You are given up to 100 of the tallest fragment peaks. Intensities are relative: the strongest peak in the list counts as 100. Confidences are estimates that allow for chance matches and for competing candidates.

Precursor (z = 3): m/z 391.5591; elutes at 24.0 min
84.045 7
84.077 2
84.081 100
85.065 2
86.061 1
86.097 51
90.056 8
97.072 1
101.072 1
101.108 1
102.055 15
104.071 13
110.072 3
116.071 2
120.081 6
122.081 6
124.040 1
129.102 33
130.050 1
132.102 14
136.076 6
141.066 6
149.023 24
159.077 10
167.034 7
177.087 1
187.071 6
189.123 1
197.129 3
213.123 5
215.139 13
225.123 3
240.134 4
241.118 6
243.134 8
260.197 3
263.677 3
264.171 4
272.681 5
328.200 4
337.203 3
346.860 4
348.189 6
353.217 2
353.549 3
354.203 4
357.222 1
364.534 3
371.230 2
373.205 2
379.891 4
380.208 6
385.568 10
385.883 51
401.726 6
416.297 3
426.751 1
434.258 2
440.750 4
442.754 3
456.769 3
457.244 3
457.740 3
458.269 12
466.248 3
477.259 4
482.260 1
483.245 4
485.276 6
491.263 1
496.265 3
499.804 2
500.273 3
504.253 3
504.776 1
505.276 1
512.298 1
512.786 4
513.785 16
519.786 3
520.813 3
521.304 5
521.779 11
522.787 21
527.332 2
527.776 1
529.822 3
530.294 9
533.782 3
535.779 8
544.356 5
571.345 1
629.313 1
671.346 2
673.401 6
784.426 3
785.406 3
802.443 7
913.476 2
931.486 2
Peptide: KELEEQRKL (confidence 0.99)
Formula: C50H89N15O17
Matched intensity: 55%
Bonds covered: 8 of 8
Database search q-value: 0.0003
Neutral mass: 1171.655 Da
Order not shown by the fragments: none
Peak identities:
y1 +L: 132.102
y2 +K: 260.197
y3 +R: 416.297
y4 +Q: 544.356
y4²⁺: 272.681
y5 +E: 673.401
y5²⁺: 337.203
y6 +E: 802.443
y6²⁺: 401.726
y7²⁺ +L: 458.269
y8²⁺ +E: 522.787
b3 +KEL: 371.230
b4 +E: 500.273
b5 +E: 629.313
b7 +QR: 913.476
b7²⁺: 457.244
y4-NH3: 527.332
y4-NH3²⁺: 264.171
y5-H2O²⁺: 328.200
y6-H2O: 784.426
y6-NH3: 785.406
y8-H2O²⁺: 513.785
b2-H2O: 240.134
b2-NH3: 241.118
b3-H2O: 353.217
b3-NH3: 354.203
b4-H2O: 482.260
b4-NH3: 483.245
a1: 101.108
parent-NH3³⁺: 385.883
imm(E-H2O): 84.045
imm(K-NH3): 84.081
imm(L/I): 86.097
imm(Q): 101.072
imm(E): 102.055

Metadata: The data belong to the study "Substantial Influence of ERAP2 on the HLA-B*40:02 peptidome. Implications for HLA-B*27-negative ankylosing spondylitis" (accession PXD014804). The specimen is from Homo sapiens. HLA class I peptides immunopurified from 1x10^9 cells with W6/32 antibody, eluted with 1% TFA, 5 kDa filtered; Reprosil C18-Aqua capillary column, 180 min 7-40% acetonitrile gradient, Q Exactive Plus data-dependent MS/MS. Experimental condition: strain: HMy2.C1R transfected with HLA-B*40:02; material: B lymphoblastoid cells; extract: HLA class I-bound peptides (W6/32 immunoaffinity, acid elution). Enzyme: none (no digestion step). Fragmentation technique: HCD.